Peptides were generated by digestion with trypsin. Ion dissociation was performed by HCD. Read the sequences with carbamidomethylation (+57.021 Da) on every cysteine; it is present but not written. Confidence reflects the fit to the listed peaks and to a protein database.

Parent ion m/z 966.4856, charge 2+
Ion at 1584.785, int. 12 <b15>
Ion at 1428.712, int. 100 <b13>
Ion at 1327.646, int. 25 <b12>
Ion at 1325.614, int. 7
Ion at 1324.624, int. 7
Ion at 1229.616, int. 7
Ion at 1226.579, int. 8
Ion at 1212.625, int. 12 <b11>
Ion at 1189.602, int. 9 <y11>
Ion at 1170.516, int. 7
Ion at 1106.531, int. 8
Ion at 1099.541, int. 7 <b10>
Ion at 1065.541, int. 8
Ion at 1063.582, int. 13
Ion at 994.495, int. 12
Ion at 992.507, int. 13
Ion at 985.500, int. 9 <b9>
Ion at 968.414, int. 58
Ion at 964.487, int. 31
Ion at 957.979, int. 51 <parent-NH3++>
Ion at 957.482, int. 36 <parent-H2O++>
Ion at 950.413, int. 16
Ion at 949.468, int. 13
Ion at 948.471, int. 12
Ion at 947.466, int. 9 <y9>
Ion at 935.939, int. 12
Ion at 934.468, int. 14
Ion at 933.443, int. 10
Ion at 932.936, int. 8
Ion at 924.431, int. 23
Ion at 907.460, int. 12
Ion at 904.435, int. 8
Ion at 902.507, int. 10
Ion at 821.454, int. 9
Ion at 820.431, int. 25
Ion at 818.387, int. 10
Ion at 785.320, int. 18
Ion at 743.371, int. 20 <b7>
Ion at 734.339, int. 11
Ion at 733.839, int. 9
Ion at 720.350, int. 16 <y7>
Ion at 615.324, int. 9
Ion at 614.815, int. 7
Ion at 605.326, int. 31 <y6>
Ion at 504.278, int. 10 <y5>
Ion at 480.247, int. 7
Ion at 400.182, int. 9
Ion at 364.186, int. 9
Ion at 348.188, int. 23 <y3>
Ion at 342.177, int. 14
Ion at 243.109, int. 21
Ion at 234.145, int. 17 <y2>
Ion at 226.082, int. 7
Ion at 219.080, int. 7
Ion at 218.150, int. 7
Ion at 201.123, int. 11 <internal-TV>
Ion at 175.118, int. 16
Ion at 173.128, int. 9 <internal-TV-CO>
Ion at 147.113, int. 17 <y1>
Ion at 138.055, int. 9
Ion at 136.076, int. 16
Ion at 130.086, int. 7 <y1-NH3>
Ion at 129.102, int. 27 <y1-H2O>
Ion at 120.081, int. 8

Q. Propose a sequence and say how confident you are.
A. RPTVSSDLENIDTGVNSK
Match confidence: 99%

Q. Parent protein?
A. G2/mitotic-specific cyclin-B2 (CCNB2, O95067), residues 6 to 23.

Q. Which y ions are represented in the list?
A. y1, y2, y3, y5, y6, y7, y9 and y11.

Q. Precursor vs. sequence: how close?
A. Since the calculated m/z is 966.4871, the error works out to -1.5 ppm.